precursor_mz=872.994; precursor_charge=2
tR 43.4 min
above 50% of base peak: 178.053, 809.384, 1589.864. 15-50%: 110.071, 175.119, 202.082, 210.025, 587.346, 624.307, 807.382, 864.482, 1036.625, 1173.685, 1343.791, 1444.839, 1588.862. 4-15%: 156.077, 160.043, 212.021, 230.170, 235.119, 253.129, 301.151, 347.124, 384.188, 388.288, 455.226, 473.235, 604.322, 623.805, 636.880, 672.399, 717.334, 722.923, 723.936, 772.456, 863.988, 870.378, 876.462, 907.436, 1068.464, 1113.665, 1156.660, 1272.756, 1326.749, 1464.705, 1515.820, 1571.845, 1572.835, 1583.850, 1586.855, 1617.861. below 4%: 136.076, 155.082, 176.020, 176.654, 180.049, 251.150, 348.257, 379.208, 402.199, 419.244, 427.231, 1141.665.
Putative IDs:
1) SNVTAVHK[TMTpro]ANIMR | near certain
PTMs: a TMTpro tag on K8 | Molecular formula: C68[13C]7H130N22[15N]2O21S | Monoisotopic mass: 1743.9739 Da | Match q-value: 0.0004 | Source protein: Isocitrate dehydrogenase [NAD] subunit alpha, mitochondrial (Idh3a, Q9D6R2) | Protein positions: 193-205 | Stretches of unproven order: S1-N2, A9-N10, I11-M12
Labelled peaks: [(1173.685, "y7"), (202.082, "b2"), (175.119, "y1"), (110.071, "immonium H"), (1036.625, "y6"), (587.346, "y7++"), (1343.791, "y9"), (864.482, "parent-NH3++"), (1444.839, "y10"), (1272.756, "y8"), (722.923, "y10++"), (604.322, "y5"), (455.226, "b5-H2O"), (672.399, "y9++"), (301.151, "b3"), (772.456, "y11++"), (863.988, "parent-H2O++"), (384.188, "b4-H2O"), (473.235, "b5"), (636.880, "y8++"), (1156.660, "y7-NH3"), (1113.665, "a8"), (1326.749, "b10"), (402.199, "b4"), (1141.665, "b8"), (419.244, "y3")]

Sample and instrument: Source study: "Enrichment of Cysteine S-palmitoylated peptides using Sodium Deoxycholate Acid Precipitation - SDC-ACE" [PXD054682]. Species listed for the study: Acyrthosiphon pisum and Mus musculus. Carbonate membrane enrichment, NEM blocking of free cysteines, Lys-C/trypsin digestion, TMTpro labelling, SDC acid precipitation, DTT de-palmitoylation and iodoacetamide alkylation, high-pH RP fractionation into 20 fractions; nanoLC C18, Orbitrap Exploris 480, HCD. Experimental condition: material: tissue membrane protein fraction (pooled TMT mix of six tissues); tmt channels: kidney, heart, brain, liver, brown adipose tissue, white adipose tissue (2 replicates each), tissue mixture; extract: SDC-ACE enriched de-palmitoylated peptides; method: TMTpro labelling, high pH RP fractionation, Orbitrap Exploris 480, HCD; fraction: high pH fraction 05. For digestion, trypsin was used. Fragmentation type: HCD.